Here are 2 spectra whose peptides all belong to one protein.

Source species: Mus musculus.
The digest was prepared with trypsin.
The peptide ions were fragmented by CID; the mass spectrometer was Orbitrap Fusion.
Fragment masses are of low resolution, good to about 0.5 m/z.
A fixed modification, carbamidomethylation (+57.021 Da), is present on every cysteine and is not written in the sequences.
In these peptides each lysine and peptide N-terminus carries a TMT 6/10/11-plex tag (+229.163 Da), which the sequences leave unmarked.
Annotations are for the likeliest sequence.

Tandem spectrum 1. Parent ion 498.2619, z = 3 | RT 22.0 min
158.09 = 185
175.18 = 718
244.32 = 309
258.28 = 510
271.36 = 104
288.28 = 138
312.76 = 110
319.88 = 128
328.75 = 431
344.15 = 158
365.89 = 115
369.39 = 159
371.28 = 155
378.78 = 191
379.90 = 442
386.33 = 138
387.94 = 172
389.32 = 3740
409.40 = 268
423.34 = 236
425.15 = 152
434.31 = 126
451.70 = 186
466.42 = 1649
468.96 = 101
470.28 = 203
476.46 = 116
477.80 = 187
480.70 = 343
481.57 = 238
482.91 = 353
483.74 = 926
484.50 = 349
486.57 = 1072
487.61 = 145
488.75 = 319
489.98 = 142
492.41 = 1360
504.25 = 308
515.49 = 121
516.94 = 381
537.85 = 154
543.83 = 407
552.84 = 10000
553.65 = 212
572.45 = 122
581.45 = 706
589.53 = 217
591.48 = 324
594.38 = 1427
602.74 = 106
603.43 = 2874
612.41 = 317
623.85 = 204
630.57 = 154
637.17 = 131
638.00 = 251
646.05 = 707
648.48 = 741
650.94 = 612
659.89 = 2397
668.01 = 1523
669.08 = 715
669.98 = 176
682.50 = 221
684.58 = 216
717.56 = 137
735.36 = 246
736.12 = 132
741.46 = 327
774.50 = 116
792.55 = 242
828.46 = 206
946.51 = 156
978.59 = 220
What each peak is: {"y1": 175.18, "y3": 389.32, "y4": 504.25, "y5": 591.48, "y6": 648.48, "y7": 735.36, "y8": 792.55, "y9": 978.59, "b2++": 258.28, "b4++": 379.90, "b5++": 423.34, "b8++": 552.84, "b9++": 603.43, "b10++": 659.89, "b4-NH3": 741.46, "b7-H2O++": 486.57, "b9-H2O++": 594.38, "precursor-H2O+++": 492.41}
Peptide call: REWGSGSDTLR (confidence 99%)

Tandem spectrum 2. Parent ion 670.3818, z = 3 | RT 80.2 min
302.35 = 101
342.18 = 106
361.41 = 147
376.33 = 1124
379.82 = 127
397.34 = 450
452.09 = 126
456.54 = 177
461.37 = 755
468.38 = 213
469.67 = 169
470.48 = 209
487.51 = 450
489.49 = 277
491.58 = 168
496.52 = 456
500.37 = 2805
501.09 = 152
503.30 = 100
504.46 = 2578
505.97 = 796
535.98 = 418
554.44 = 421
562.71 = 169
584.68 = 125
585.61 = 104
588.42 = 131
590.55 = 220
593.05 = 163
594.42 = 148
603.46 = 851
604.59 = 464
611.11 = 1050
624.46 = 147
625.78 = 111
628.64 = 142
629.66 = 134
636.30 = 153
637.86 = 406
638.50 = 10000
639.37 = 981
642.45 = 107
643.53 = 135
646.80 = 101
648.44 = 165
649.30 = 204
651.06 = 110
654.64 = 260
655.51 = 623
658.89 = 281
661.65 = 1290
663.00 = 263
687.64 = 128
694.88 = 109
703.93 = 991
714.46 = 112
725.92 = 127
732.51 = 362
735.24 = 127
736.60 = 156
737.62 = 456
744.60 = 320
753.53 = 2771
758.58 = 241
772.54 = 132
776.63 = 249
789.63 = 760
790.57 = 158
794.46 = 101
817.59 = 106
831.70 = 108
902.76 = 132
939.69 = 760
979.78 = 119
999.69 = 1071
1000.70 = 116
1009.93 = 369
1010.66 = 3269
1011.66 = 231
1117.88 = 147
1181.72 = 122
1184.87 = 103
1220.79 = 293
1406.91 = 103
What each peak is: {"y1": 376.33, "y2": 504.46, "y3": 603.46, "y4": 732.51, "y5": 789.63, "y7": 999.69, "y7++": 500.37, "y8++": 535.98, "b6": 776.63, "b7": 939.69, "b7++": 470.48, "b8": 1010.66, "b8++": 505.97, "b9++": 554.44, "b10": 1220.79, "b10++": 611.11, "b12++": 703.93, "b13++": 753.53, "y2-NH3": 487.51, "b6-H2O": 758.58, "b7-H2O++": 461.37, "b13-H2O++": 744.60, "y5 iso1": 790.57, "y7 iso1": 1000.70, "b8 iso1": 1011.66}
Peptide call: SITGSTYAPIGEVQK (confidence 99%)

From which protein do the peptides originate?
Sarcoplasmic/endoplasmic reticulum calcium ATPase 2 (Atp2a2, O55143).

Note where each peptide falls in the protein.
SITGSTYAPIGEVQK (383-397), REWGSGSDTLR (549-559).

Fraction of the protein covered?
Covered: 26 of 1044 residues = 2%.